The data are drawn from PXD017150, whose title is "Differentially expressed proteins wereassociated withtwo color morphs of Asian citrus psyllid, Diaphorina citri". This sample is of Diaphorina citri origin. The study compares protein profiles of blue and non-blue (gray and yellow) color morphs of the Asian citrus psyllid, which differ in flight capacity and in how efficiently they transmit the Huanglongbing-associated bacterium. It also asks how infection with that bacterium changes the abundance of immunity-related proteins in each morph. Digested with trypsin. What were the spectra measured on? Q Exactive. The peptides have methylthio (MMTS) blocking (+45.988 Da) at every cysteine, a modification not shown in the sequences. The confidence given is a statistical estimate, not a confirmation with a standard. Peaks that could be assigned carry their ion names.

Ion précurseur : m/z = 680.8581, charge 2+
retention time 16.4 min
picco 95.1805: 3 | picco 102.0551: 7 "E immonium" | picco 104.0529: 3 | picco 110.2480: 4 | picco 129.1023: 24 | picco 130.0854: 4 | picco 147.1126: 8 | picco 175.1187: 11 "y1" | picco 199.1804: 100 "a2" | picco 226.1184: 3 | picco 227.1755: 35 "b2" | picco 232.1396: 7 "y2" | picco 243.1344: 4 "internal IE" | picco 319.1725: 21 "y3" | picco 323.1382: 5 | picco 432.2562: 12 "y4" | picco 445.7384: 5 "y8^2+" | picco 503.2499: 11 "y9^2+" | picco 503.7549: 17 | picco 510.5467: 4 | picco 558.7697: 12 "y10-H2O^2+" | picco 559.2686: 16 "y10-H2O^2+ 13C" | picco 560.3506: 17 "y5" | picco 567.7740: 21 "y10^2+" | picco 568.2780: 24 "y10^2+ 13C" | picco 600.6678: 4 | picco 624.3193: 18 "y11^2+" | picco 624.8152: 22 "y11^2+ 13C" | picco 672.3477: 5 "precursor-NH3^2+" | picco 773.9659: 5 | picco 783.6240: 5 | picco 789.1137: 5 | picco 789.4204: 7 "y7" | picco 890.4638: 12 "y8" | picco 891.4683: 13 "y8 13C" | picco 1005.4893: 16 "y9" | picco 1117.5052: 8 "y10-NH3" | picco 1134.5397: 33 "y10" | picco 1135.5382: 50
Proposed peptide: IIEDTNDKLSGR (99%)
PTMs: none
Formula: C56H97N17O22
Mass error: +1.6 ppm
Cleavages seen: 10 of 11
Precursor neutral mass: 1359.702 Da